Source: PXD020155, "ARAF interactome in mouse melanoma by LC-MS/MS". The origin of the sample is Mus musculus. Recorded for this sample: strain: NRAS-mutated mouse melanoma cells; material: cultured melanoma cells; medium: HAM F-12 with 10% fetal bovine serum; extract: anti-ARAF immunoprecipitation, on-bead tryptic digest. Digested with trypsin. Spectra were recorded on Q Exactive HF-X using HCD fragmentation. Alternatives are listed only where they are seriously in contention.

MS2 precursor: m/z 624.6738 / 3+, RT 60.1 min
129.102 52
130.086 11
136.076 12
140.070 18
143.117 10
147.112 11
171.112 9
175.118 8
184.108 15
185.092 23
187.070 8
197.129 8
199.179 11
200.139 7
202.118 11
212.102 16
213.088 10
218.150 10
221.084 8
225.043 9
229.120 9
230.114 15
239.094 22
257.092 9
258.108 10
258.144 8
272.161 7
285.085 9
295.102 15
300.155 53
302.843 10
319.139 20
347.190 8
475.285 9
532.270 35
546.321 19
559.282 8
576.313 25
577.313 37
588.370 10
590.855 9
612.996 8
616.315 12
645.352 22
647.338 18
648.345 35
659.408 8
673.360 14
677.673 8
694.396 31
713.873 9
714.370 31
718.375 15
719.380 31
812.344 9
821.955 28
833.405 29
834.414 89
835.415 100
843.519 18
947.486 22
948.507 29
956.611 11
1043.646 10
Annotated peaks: 129.102: y1-H2O; 130.086: y1-NH3; 136.076: Y immonium; 147.112: y1; 200.139: y2-H2O; 202.118: a2; 212.102: b2-H2O; 213.088: b2-NH3; 218.150: y2; 230.114: b2; 347.190: y3; 475.285: y4; 588.370: y5; 590.855: y11++; 812.344: b7-NH3; 821.955: y15++; 843.519: y8; 956.611: y9; 1043.646: y10
Top hit: QTPMYAHSIAALLKEAK, 98%
Modified residues: none; Matched intensity: 22%; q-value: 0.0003; Neutral mass: 1871.000 Da; Residues the ladder does not order: Q1-T2, P3-A6, A10-L12